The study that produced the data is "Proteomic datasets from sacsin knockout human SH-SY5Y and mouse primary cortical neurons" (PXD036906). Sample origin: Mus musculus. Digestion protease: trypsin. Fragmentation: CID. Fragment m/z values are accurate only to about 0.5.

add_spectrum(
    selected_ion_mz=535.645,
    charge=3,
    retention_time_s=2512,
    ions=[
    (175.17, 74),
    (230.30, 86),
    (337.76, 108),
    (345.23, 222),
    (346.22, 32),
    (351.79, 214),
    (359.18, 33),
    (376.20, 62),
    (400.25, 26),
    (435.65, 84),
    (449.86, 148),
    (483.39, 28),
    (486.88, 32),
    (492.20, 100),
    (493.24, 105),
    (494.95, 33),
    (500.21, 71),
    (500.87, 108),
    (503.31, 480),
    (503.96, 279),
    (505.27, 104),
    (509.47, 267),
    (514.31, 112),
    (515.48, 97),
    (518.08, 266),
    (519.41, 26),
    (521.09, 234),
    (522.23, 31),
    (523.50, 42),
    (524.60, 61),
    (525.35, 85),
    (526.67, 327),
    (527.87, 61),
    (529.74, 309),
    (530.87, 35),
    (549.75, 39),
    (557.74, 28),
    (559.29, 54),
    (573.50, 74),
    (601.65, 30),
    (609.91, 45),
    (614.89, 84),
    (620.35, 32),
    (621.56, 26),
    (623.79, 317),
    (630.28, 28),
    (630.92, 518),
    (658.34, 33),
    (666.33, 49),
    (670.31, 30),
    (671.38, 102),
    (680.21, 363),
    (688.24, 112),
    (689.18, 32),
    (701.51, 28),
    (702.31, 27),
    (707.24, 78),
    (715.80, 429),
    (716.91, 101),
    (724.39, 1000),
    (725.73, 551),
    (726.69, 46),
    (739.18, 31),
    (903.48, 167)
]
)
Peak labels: 175.17 (y1) | 345.23 (b1) | 351.79 (b2^2) | 359.18 (y3) | 449.86 (b4^2) | 493.24 (b5^2) | 529.74 (prec-H2O^3) | 573.50 (b6^2) | 614.89 (b7-H2O^2) | 620.35 (y5) | 623.79 (b7^2) | 630.92 (y9^2) | 671.38 (b8-H2O^2) | 680.21 (b8^2) | 715.80 (b9^2) | 903.48 (y8)
Putative peptide: (+229.16)-DK(+229.16)PVSC(+57.02)TLAR
Probability correct: 0.99
Next best: none
Share of listed intensity explained: 36%
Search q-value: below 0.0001
Observed mass: 1603.913 Da
Order not shown by the fragments: P3-V4